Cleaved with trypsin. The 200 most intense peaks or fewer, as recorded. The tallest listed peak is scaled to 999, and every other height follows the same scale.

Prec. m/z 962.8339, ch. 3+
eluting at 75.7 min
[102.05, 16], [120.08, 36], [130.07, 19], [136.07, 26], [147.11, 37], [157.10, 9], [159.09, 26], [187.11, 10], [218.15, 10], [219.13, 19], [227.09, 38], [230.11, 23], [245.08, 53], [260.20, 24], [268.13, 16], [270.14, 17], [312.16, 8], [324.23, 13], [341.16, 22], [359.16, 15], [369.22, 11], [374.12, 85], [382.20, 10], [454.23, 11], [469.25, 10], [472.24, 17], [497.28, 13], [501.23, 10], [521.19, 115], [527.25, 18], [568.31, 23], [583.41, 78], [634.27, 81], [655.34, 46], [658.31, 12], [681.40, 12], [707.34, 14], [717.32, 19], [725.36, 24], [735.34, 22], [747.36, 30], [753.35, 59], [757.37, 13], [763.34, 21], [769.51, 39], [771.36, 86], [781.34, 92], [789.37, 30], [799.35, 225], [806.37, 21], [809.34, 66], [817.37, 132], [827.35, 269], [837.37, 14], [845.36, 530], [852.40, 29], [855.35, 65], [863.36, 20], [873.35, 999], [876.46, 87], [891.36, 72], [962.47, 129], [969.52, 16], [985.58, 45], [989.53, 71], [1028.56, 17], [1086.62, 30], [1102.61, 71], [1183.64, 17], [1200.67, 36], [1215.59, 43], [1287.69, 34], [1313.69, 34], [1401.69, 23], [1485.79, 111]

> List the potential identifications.
[Acetyl]-SDEFIIKPENVSPTSNTSEWPLLLK
Confidence: 99%

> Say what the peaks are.
102.05 a1; 120.08 imm(F); 147.11 y1; 260.20 y2; 374.12 b3; 521.19 b4; 583.41 y5; 634.27 b5; 747.36 b6; 769.51 y6; 985.58 y8; 1086.62 y9; 1183.64 y21^2; 1200.67 y10; 1215.59 b10; 1287.69 y11; 1401.69 b12; 1485.79 y13

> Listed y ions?
y1, y2, y5, y6, y8, y9, y10, y11, y13 and y21.

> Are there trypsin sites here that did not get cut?
None present.